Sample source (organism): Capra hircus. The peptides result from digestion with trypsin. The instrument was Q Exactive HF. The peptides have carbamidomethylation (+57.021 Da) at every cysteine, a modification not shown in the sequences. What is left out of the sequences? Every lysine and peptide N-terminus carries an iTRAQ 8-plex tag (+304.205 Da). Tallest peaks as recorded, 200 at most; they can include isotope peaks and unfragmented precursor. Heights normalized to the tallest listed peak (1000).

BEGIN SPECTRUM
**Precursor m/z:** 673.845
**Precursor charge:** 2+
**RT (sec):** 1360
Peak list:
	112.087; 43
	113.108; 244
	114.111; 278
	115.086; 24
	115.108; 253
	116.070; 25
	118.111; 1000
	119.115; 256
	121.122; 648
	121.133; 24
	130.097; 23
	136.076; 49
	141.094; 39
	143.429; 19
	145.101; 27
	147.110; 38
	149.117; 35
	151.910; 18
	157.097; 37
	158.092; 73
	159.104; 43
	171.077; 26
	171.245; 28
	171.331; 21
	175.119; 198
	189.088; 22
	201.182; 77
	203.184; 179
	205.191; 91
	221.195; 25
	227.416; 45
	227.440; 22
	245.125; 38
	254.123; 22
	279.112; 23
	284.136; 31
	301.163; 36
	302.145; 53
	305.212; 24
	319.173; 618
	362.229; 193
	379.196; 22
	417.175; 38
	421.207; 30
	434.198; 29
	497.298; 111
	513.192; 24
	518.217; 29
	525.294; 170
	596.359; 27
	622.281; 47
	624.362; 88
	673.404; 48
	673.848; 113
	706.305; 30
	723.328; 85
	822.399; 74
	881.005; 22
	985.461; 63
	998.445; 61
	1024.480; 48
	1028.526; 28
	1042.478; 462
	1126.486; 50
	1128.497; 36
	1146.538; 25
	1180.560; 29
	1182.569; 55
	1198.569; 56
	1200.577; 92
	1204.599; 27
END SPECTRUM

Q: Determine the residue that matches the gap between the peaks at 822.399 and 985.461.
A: The residue mass of tyrosine (Y) is 163.063, which matches the gap of 163.062.

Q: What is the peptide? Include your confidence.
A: {"GYVTSTDGSR": 0.99}

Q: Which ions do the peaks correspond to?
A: imm R-NH3 = 112.087, reporter = 113.108, reporter = 114.111, reporter = 115.108, reporter = 118.111, reporter = 119.115, reporter = 121.122, imm Y = 136.076, y1-NH3 = 158.092, internal TS-H2O = 171.077, y1 = 175.119, internal TS = 189.088, y2-NH3 = 245.125, y3-H2O = 301.163, y3-NH3 = 302.145, tag ion = 305.212, y3 = 319.173, b1 = 362.229, y4-NH3 = 417.175, y4 = 434.198, a2 = 497.298, y5-NH3 = 518.217, b2 = 525.294, a3 = 596.359, y6 = 622.281, b3 = 624.362, prec²⁺ = 673.848, y7-NH3 = 706.305, y7 = 723.328, y8 = 822.399, y9 = 985.461, b7 = 1028.526